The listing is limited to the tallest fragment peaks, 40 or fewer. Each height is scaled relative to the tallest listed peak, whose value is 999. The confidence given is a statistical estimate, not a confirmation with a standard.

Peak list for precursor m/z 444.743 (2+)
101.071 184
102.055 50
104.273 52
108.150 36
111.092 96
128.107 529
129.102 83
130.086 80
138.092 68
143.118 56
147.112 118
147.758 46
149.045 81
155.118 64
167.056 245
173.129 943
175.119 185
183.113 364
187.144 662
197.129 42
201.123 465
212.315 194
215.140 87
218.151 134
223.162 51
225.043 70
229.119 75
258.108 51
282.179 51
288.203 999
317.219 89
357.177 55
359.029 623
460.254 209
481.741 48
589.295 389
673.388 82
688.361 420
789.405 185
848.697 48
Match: VTVEGDLR
How sure: 99%
Mods: none | Elemental formula: C37H65N11O14 | Calculated mass: 887.4712 Da | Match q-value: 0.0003 | Stretches of unproven order: G5-D6
Ions assigned: immonium E = 102.055; a2 = 173.129; y1 = 175.119; b2-18 = 183.113; b2 = 201.123; internal-VE = 229.119; b3-18 = 282.179; y2 = 288.203; y4 = 460.254; y5 = 589.295; y6 = 688.361; y7 = 789.405

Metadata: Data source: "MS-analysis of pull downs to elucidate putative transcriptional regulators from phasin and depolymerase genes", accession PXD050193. The sample derives from Cupriavidus necator H16. Recorded for this sample: strain: Re2058/pCB113 (derived from H16); material: promoter pull-down eluate from crude protein extract; medium: mineral salts medium with canola oil and urea; treatment: promoter DNA pull-down. Proteins were subjected to digestion with trypsin. Recorded on Q Exactive HF. These are deconvoluted peaks, so an ion of higher charge, the precursor included, can appear at its 1+ m/z.